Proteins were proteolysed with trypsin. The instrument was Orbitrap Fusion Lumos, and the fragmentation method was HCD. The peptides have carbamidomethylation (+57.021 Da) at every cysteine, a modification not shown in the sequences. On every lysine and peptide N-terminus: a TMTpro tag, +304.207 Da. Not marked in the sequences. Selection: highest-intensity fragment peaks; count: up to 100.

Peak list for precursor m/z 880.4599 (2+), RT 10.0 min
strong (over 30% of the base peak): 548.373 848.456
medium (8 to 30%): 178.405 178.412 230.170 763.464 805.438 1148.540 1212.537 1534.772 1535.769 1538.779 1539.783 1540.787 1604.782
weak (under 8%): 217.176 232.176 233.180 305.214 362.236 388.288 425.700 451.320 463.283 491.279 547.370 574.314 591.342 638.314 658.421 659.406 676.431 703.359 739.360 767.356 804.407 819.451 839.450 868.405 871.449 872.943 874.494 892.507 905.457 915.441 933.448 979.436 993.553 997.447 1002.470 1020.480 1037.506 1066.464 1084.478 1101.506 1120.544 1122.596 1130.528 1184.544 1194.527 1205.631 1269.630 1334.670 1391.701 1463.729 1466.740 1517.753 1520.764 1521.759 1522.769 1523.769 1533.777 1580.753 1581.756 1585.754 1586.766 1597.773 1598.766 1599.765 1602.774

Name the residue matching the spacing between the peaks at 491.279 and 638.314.
Between the peaks lies a gap of 147.035, matching methionine (M) with oxidation, for which the residue mass is 147.035.

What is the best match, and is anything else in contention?
GEM(+15.99)ETESQPK
Certainty: probable

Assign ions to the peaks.
precursor-CH4SO 2+ 848.456, y2 548.373, b8-CH4SO 1148.540, b8 1212.537, y4 763.464, b6-CH4SO 933.448, b7-CH4SO 1020.480, y1 451.320, y6 993.553, b6 997.447, b2 491.279, y5 892.507, b7 1084.478, b8-H2O 1194.527, tag ion 305.214, b4-CH4SO 703.359, y3-NH3 659.406, precursor-H2O 2+ 871.449, y8-CH4SO 1205.631, b4 767.356, b5-CH4SO 804.407, y3 676.431, a8 1184.544, a2 463.283, b1 362.236, b5 868.405, y7 1122.596, b3-CH4SO 574.314, b7-H2O 1066.464, y3-H2O 658.421, b3 638.314, y8 1269.630, y5-H2O 874.494, y9-CH4SO 1334.670, b6-H2O 979.436, a4 739.360

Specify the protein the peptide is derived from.
PABIR family member 2 (PABIR2, Q7Z309), residues 168 to 177.

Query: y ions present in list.
y1, y2, y3, y4, y5, y6, y7 and y8.

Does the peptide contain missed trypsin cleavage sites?
The peptide contains none.